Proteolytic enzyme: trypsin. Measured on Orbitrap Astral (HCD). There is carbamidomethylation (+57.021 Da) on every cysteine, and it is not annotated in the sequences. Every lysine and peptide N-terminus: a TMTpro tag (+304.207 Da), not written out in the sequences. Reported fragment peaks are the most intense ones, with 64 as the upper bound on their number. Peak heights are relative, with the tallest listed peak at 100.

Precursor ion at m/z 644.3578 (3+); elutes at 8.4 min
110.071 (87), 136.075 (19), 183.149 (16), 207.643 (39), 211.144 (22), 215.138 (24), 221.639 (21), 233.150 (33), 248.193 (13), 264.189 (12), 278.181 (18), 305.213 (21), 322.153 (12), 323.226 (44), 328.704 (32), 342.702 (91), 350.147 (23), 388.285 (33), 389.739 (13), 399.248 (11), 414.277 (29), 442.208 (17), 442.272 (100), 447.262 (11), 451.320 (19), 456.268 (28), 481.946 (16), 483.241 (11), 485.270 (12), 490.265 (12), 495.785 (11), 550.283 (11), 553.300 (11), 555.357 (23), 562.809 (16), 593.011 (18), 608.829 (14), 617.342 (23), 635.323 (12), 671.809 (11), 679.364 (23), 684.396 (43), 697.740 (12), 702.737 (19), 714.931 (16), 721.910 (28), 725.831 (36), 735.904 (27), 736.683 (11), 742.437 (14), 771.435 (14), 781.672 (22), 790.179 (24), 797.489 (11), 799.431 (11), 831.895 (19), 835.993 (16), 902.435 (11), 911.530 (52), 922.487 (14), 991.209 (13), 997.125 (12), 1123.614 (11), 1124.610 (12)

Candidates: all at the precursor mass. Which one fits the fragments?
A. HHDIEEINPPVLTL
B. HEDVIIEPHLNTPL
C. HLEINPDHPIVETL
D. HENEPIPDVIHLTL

C (HLEINPDHPIVETL).

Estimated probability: 99%
Marked peaks:
- y2, 233.150
- b1, 442.272
- b1(2+), 221.639
- b2, 555.357
- b2(2+), 278.181
- b3, 684.396
- b3(2+), 342.702
- b4, 797.489
- b4(2+), 399.248
- b5, 911.530
- b5(2+), 456.268
- b7, 1123.614
- b9(2+), 679.364
- b10(2+), 735.904
- y2-18, 215.138
- b5-18(2+), 447.262
- b6-18(2+), 495.785
- b7-18(2+), 553.300
- a1, 414.277
- internal-PI-28, 183.149
- internal-PI, 211.144
- internal-PDH, 350.147
- H immonium, 110.071
- intact tag, 305.213
- b7 isotope, 1124.610